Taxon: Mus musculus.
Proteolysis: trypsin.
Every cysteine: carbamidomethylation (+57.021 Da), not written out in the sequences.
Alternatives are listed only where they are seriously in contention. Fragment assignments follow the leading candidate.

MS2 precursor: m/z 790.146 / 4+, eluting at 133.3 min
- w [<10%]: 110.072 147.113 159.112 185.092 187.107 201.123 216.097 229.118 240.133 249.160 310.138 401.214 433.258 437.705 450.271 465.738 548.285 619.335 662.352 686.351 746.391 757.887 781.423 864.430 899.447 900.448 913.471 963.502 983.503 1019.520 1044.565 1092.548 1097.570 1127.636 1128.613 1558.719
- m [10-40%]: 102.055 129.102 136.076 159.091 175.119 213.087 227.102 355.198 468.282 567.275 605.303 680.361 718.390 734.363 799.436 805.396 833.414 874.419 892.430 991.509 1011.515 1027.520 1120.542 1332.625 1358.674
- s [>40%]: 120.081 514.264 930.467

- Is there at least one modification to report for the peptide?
  Modifications to report: none.

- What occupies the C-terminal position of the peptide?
  R = arginine.

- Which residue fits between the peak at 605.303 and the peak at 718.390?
  The gap comes to 113.087. The residue that fits is leucine or isoleucine (L/I), residue mass 113.084.

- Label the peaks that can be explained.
  y1 +R = 175.119; y3 +PE = 401.214; y4 +F = 548.285; y5 +G = 605.303; y6 +L = 718.390; y7 +D = 833.414; y8 +P = 930.467; y8^2 = 465.738; y9 +P = 1027.520; y9^2 = 514.264; y12 +PSF = 1358.674; y16^2 = 913.471; y18^2 +PD = 1019.520; b3 +RYL = 433.258; b4 +W = 619.335; b5 +D = 734.363; b6 +A = 805.396; b7 +S = 892.430; b8 +V = 991.509; b9 +E = 1120.542; b11 +PD = 1332.625; b13 +PE = 1558.719; b15^2 +KI = 900.448; b7-H2O = 874.419; a8 = 963.502; a9 = 1092.548; int SV-CO = 159.112; int PS = 185.092; int SV = 187.107; int VE-CO = 201.123; int PD = 213.087; int EP = 227.102; int VE = 229.118; int PDP = 310.138; int PEK = 355.198; int PEKI = 468.282; int PDPEK = 567.275; int PDPEKI = 680.361; imm(E) = 102.055; imm(F) = 120.081; imm(Y) = 136.076; imm(W) = 159.091

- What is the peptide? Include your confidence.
  1) RYLWDASVEPDPEKIPSFPPDLGFPER (99%)